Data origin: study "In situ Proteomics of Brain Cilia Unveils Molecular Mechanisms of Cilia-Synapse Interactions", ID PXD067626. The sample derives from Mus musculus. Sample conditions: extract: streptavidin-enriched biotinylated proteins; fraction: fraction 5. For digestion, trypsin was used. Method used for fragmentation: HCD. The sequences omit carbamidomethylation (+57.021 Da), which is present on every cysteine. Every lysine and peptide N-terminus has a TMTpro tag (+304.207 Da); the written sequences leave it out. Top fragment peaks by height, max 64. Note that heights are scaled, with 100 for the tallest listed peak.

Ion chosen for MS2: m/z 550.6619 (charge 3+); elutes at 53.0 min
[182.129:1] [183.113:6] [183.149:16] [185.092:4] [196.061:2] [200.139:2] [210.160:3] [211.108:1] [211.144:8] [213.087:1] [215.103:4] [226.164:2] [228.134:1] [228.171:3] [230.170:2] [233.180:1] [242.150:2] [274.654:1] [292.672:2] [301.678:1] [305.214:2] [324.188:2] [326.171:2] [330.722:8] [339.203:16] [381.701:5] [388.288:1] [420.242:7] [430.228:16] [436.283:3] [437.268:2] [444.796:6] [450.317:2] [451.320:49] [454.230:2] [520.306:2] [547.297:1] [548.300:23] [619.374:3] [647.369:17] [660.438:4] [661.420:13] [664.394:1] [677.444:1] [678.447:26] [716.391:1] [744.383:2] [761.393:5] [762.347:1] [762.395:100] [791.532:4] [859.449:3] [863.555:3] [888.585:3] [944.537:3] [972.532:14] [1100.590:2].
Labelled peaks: 183.149: internal PL-CO; 185.092: internal DP-CO; 200.139: internal QV-CO; 211.144: internal PL; 213.087: internal DP; 215.103: internal VD; 226.164: y1 2+; 228.134: internal QV; 242.150: internal LQ; 305.214: tag ion; 326.171: internal DPL; 339.203: internal PLQ; 420.242: b1; 436.283: y5-NH3 2+; 444.796: y5 2+; 451.320: y1; 454.230: internal DPLQ; 520.306: a2; 548.300: b2; 619.374: a3; 647.369: b3; 660.438: y3-H2O; 661.420: y3-NH3; 678.447: y3; 744.383: b4-H2O; 762.395: b4; 791.532: y4; 859.449: b5; 888.585: y5; 944.537: a6; 972.532: b6; 1100.590: b7
What it could be:
* DQVDPLQVK | high, 99%
PTMs: only the fixed ones; Calculated monoisotopic mass: 1648.9645 Da; Share of listed intensity explained: 82%; Species: Mus musculus; Neutral mass: 1648.964 Da